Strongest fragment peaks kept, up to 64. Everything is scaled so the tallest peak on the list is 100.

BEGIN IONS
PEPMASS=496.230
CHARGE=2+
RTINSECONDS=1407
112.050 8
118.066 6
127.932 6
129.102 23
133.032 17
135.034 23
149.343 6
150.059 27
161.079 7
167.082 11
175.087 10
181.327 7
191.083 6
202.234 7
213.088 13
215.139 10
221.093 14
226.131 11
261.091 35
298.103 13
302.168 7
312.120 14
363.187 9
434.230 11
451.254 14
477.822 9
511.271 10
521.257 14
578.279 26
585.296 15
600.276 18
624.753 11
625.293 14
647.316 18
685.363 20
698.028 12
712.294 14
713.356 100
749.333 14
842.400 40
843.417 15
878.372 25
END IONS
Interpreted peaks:
mz,ion
150.059,y1+
215.139,a2+
261.091,y2-H2O+
585.296,b5+
685.363,a6+
713.356,b6+
749.333,y6+
842.400,b7+
878.372,y7+
Match: IERDAQEM [firm, 99%]
Formula: C39H66N12O16S | Calculated monoisotopic mass: 990.4440 Da | Share of listed intensity explained: 41% | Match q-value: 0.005 | Observed mass: 990.445 Da | Stretches of unproven order: R3-A5

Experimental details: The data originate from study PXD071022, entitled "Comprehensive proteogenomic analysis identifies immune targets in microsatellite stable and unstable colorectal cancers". The biological source of the sample is Homo sapiens. Conditions of this sample: material: primary tumor tissue (large intestine); clinical group: colorectal adenocarcinoma; extract: HLA class I peptides (W6/32 immunoprecipitation). No protease digestion was performed before the peptides were measured. The measurements were made on Orbitrap Ascend.